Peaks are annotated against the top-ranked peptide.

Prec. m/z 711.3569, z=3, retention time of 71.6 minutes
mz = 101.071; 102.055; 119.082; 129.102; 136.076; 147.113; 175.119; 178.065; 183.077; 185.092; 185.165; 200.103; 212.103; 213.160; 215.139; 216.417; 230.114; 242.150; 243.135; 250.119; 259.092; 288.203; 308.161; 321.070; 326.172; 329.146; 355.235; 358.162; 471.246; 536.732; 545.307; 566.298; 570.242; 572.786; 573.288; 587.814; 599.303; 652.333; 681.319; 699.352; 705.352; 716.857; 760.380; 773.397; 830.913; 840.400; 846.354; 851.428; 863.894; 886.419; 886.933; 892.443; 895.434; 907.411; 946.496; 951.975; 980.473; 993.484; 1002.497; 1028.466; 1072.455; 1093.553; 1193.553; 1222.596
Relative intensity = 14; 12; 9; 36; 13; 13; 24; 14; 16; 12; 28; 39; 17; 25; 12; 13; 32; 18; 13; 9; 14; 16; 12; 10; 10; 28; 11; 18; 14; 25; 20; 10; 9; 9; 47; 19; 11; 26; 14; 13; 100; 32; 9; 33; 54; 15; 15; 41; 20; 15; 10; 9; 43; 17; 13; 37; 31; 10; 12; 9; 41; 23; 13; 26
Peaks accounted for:
* 175.119 = y1
* 545.307 = y4
* 587.814 = y10²⁺
* 652.333 = y11²⁺
* 716.857 = y12²⁺
* 773.397 = y13²⁺
* 830.913 = y14²⁺
* 895.434 = y15²⁺
* 951.975 = y16²⁺
* 1002.497 = y17²⁺
* 230.114 = b2
* 212.103 = b2-H2O
* 326.172 = b3-NH3
* 570.242 = b5-NH3
* 101.071 = a1
* 705.352 = p-H2O³⁺
* 358.162 = internal LED
* 471.246 = internal LEDL
* 102.055 = immonium E
Best candidate: QTLEDLEEGRTTVDQIER
Confidence in the match: confident, 99%
Modifications: none | Chemical formula: C87H146N26O36 | Protein's organism: Mus musculus

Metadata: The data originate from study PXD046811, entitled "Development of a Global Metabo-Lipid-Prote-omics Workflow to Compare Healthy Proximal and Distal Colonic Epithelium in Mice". The sample was obtained from Mus musculus. Recorded for this sample: genotype: wild type; health: healthy. The protease used was trypsin. Instrument: Q Exactive HF-X, HCD.